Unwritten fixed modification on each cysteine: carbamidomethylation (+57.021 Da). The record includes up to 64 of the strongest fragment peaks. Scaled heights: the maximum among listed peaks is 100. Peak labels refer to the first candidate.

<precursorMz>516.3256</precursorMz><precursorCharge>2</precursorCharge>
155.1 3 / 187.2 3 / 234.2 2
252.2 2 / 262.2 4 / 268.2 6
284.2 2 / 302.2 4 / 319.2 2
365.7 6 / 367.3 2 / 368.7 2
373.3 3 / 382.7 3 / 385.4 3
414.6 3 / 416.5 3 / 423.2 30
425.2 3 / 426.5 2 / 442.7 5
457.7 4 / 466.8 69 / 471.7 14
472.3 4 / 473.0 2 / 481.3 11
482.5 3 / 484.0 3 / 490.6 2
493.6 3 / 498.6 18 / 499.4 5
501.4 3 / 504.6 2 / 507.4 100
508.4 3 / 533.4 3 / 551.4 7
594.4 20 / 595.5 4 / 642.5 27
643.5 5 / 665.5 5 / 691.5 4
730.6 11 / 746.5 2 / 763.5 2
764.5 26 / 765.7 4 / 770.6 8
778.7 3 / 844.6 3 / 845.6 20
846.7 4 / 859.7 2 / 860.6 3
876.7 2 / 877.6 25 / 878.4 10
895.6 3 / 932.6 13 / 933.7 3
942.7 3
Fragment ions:
y1 +K[+8.0142]	155.1
y2 +I	268.2
y3 +V	367.3
y4 +N	481.3
y5 +I	594.4
y6 +K[+8.0142]	730.6
y7 +D	845.6
y7(2+)	423.2
y8 +S	932.6
y8(2+)	466.8
b2 +VS	187.2
b3 +D	302.2
b5 +K[+8.0142]I	551.4
b6 +N	665.5
b7 +V	764.5
b8 +I	877.6
b3-H2O	284.2
b5-H2O	533.4
b7-H2O	746.5
b8-NH3	860.6
precursor-H2O(2+)	507.4
y4+i	482.5
y5+i	595.5
b7+i	765.7
y7+i	846.7
b8+i	878.4
y8+i	933.7
Top hit: VSDK[+8.0142]INVIK[+8.0142] [0.99]
Formula: C33[13C]12H82N8[15N]4O14
Theoretical neutral mass: 1030.6357 Da
Mass error: +0.9 ppm
Explained intensity: 70%
Bond coverage: 8 of 8
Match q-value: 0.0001
Source protein: Phosphoglycerate kinase (pgk, A6QF82)
Protein positions: 203-211
Organism: Staphylococcus aureus
Measured neutral mass: 1030.637 Da
Residues the ladder does not order: none

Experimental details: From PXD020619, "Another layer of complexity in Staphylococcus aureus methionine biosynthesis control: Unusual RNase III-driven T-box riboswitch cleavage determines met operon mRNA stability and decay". The origin of the sample is Staphylococcus aureus subsp. aureus str. Newman. Proteolysis was carried out with trypsin. Fragmentation: CID. MS2 resolution: low (0.5 m/z tolerance).